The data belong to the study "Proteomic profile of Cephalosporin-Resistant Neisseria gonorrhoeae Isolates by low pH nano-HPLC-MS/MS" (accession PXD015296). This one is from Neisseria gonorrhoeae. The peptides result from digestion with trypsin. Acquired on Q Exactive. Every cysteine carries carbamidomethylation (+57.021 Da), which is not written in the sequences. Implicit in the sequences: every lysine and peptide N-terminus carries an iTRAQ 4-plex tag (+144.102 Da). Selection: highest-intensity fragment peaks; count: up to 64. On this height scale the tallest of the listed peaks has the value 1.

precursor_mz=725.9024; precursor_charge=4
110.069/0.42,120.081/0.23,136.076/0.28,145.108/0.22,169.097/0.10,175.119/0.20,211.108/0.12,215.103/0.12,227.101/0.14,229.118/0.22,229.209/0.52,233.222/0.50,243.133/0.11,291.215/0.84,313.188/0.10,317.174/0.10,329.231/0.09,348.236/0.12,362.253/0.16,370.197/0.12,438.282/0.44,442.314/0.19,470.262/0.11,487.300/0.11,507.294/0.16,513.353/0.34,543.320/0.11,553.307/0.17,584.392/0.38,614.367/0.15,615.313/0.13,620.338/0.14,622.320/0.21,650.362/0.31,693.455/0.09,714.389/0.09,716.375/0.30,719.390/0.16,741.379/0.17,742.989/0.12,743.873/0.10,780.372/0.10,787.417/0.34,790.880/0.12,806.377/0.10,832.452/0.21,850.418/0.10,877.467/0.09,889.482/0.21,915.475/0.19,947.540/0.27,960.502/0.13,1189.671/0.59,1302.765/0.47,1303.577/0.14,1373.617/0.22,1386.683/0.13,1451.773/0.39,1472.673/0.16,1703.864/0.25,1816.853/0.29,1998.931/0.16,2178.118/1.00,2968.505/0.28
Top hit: ALLAAHPELELIVADDGLQHYALQR
Estimated confidence: 99%
Calculated mass: 2899.5678 Da
Mass error: +4.4 ppm
Explained intensity: 32%
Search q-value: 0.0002
Taxon: Neisseria gonorrhoeae
Observed mass: 2899.580 Da
Residues whose order the peaks leave open: A1-L2, H6-E8, L9-E10, I12-V13, A14-L18, A22-Q24
Peaks accounted for:
immonium H	110.07
immonium Y	136.08
whole tag	145.11
y1	175.12
int. ALQ	313.19
y5-NH3^2	317.17
b2	329.23
b3	442.31
y4	487.30
b4	513.35
b5	584.39
y5	650.36
y6	787.42
y7	915.48
b8	947.54
b10	1189.67
b11	1302.77
y12	1386.68